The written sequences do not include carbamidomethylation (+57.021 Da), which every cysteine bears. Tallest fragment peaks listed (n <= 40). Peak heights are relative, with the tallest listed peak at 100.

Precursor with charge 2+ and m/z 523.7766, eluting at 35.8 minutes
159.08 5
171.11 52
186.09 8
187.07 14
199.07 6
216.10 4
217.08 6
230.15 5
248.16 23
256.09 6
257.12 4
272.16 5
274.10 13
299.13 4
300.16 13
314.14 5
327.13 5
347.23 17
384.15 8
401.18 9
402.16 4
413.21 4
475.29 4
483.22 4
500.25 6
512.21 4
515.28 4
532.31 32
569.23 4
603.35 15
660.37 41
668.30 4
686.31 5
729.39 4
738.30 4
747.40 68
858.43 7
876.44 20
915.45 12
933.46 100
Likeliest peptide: IGESGAGQVTK
ID confidence: almost certain, 99%
PTMs: none | Error: -1.7 ppm | Share of listed intensity explained: 88% | Backbone bonds with an ion: 9 of 10 | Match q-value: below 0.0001 | Protein match: 6-phosphogluconate dehydrogenase domain protein (SPO0792, Q5LVB0) | Residues: 162-172 | Protein's organism: Ruegeria pomeroyi | Precursor neutral mass: 1045.539 Da | Order taken from the database: T10-K11
Assignments: 159.08 internal GE-CO, 171.11 b2+, 186.09 internal GQ, 187.07 internal GE, 199.07 internal ES-H2O, 216.10 internal SGA, 217.08 internal ES, 230.15 y2-H2O+, 248.16 y2+, 256.09 internal GES-H2O, 257.12 internal AGQ, 272.16 a3+, 274.10 internal GES, 300.16 b3+, 314.14 internal GAGQ, 347.23 y3+, 475.29 y4+, 515.28 y5-NH3+, 532.31 y5+, 603.35 y6+, 660.37 y7+, 729.39 y8-H2O+, 747.40 y8+, 858.43 y9-H2O+, 876.44 y9+, 915.45 y10-H2O+, 933.46 y10+

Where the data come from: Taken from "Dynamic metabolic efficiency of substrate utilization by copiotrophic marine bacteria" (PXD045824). Species listed for the study: Alteromonas macleodii and Ruegeria pomeroyi DSS-3. The sample: strain: DSS-3; material: cells; medium: acetate. The proteins underwent trypsin digestion. The mass spectrometer used for acquisition was Orbitrap Fusion.